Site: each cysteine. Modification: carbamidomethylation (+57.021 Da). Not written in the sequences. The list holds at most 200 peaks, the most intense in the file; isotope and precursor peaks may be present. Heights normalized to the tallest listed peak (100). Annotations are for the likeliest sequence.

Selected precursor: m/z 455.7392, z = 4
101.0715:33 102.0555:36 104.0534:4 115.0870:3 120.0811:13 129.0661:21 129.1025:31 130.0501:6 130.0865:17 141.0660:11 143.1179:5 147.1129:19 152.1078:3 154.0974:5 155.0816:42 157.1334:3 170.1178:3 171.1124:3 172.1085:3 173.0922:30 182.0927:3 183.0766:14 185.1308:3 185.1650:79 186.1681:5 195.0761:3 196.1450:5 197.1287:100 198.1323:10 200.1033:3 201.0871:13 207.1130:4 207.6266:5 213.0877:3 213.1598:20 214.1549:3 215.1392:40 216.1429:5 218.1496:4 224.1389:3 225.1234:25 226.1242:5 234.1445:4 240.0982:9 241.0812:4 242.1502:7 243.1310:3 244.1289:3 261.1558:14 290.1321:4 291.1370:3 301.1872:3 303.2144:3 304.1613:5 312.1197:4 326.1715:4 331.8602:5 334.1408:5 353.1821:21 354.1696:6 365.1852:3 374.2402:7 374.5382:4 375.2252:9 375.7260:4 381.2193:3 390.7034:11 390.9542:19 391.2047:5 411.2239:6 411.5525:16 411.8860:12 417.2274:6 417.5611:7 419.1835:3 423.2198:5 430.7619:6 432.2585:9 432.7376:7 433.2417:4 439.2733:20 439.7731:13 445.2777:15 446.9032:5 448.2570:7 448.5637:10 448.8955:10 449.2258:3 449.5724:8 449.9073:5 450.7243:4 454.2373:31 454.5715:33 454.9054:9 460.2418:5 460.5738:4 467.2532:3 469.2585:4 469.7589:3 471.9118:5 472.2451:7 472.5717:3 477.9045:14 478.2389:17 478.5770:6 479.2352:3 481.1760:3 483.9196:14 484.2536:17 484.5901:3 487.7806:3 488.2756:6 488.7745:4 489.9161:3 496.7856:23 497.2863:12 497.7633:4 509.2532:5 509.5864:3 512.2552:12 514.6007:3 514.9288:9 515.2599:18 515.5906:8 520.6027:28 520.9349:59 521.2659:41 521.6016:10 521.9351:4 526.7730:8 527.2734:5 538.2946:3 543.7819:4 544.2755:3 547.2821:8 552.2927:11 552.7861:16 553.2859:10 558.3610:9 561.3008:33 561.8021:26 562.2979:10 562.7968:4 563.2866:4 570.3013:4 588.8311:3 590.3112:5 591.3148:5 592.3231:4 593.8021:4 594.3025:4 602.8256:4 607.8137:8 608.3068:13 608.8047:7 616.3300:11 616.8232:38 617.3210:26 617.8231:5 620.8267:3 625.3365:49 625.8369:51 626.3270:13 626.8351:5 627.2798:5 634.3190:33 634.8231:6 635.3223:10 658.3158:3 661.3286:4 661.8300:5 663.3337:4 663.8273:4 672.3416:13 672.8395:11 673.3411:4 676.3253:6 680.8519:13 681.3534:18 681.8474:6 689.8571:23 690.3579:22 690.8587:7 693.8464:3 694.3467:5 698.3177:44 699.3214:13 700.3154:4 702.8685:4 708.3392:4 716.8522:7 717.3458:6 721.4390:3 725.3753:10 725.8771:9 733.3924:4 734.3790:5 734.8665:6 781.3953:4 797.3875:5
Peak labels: 147.11 -> y1+ | 721.44 -> y6+ | 439.27 -> y7++ | 496.79 -> y8++ | 374.54 -> y9+++ | 625.34 -> y10++ | 417.23 -> y10+++ | 689.86 -> y11++ | 460.24 -> y11+++ | 725.38 -> y12++ | 483.92 -> y12+++ | 243.13 -> b2+ | 129.10 -> y1-H2O+ | 130.09 -> y1-NH3+ | 430.76 -> y7-NH3++ | 487.78 -> y8-H2O++ | 488.28 -> y8-NH3++ | 616.33 -> y10-H2O++ | 616.82 -> y10-NH3++ | 680.85 -> y11-H2O++ | 225.12 -> b2-H2O+ | 353.18 -> b3-H2O+ | 354.17 -> b3-NH3+ | 102.06 -> a1+ | 215.14 -> a2+ | 101.07 -> imm. Q | 120.08 -> imm. F | 216.14 -> a2+ M+1 | 226.12 -> b2-H2O+ M+1 | 417.56 -> y10+++ M+1 | 439.77 -> y7++ M+1 | 460.57 -> y11+++ M+1 | 484.25 -> y12+++ M+1 | 484.59 -> y12+++ M+2 | 488.77 -> y8-NH3++ M+1 | 497.29 -> y8++ M+1 | 617.32 -> y10-NH3++ M+1 | 617.82 -> y10-NH3++ M+2 | 625.84 -> y10++ M+1 | 681.35 -> y11-H2O++ M+1 | 690.36 -> y11++ M+1 | 690.86 -> y11++ M+2 | 725.88 -> y12++ M+1
Candidate peptides:
* ELQAEQEDRALRSFK - 99%
PTMs: none; Chemical formula: C77H126N24O27; Calculated mass: 1818.9224 Da; Intensity explained: 31%; Protein: Vigilin (HDLBP, Q00341); Position in protein: 1040-1054; Observed mass: 1818.928 Da; Order not shown by the fragments: E1-L2, A10-F14

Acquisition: The biological source of the sample is Homo sapiens. Recorded for this sample: method: Q Exactive, LC-MS/MS. The proteins were cleaved with trypsin. For these spectra the fragmentation method was HCD.